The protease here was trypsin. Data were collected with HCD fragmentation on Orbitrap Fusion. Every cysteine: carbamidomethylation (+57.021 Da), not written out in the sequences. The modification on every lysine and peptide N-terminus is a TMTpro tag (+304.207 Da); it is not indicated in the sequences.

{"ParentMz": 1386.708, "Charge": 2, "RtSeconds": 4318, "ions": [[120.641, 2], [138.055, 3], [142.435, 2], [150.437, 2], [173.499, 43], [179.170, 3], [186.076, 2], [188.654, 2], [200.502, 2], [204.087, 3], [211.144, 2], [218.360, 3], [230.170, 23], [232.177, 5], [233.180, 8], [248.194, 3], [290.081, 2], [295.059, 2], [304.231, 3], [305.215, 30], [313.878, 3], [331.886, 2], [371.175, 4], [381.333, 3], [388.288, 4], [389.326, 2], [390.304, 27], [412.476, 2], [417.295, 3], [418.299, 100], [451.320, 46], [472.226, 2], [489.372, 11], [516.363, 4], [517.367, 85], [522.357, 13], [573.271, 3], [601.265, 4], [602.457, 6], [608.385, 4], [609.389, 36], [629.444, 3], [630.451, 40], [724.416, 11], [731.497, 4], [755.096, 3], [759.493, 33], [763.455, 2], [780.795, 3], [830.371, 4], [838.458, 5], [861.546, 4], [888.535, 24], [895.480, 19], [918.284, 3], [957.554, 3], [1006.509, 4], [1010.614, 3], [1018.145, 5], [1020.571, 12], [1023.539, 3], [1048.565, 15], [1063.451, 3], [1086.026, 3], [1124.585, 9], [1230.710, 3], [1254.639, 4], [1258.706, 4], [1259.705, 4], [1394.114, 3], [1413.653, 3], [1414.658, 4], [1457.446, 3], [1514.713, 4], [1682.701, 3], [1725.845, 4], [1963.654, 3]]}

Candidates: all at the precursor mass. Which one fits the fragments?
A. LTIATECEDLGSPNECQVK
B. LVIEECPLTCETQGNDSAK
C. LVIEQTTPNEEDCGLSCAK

B. Matched b and y fragment ions: 2 for A, 17 for B and 6 for C.

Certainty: 0.99
Annotated peaks:
mz,ion
211.144,PL internal
290.081,EC internal
305.215,intact tag
371.175,CPL internal
390.304,a1
418.299,b1
451.320,y1
472.226,CPLT internal
489.372,a2
517.367,b2
522.357,y2
601.265,PLTCE internal
602.457,a3
609.389,y3
630.451,b3
724.416,y4
731.497,a4
759.493,b4
838.458,y5
888.535,b5
895.480,y6
1006.509,y7-NH3
1020.571,a6
1023.539,y7
1048.565,b6
1124.585,y8
1230.710,a8
1258.706,b8
1259.705,b8 isotope
1413.653,y10
1414.658,y10 isotope
1514.713,y11